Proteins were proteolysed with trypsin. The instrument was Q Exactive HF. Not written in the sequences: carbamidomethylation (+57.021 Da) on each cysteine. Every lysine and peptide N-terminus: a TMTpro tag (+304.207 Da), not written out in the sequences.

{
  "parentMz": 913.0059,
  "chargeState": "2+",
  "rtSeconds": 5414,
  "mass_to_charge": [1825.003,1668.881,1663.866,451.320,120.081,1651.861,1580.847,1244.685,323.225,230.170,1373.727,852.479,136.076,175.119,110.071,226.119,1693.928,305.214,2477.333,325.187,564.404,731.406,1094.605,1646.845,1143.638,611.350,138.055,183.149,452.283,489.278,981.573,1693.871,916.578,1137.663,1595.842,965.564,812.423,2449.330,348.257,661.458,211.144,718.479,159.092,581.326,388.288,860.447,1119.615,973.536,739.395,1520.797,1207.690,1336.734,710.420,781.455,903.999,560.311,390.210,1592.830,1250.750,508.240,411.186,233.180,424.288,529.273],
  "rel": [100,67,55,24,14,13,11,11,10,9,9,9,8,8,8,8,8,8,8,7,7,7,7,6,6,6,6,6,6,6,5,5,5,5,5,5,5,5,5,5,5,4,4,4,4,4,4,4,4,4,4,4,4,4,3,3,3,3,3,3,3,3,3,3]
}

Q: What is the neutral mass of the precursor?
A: 1823.997 Da, the result of (m/z minus 1.00728) times 2.

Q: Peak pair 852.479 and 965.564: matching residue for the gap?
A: A residue mass of 113.084, that of leucine or isoleucine (L/I), matches the observed gap of 113.085.

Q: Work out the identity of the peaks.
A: 175.119 -> y1+ +R, 489.278 -> y4+ +LSN, 731.406 -> y6+ +LE, 860.447 -> y7+ +E, 973.536 -> y8+ +I, 1143.638 -> y10+ +GL, 1244.685 -> y11+ +T, 1373.727 -> y12+ +E, 452.283 -> b1+ +F, 581.326 -> b2+ +E, 739.395 -> b4+ +TG, 852.479 -> b5+ +L, 965.564 -> b6+ +I, 1094.605 -> b7+ +E, 1207.690 -> b8+ +L, 1336.734 -> b9+ +E, 424.288 -> a1+, 903.999 -> precursor-H2O++, 1825.003 -> precursor+, 120.081 -> immonium F, 305.214 -> tag ion

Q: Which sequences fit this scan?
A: FETGLIELELSNR
Match probability: 99%

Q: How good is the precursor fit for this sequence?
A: Calc. m/z 913.0050, error +1.0 ppm.

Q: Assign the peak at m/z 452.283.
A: That's b1+ at m/z 452.283, in other words the first residue (F), charge 1+.

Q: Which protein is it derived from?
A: Bridge-like lipid transfer protein family member 1 (Bltp1, F1LVK0), residues 3161 to 3173 (not unique: other genes encoding it, 1).

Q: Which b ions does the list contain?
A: b1, b2, b4, b5, b6, b7, b8 and b9.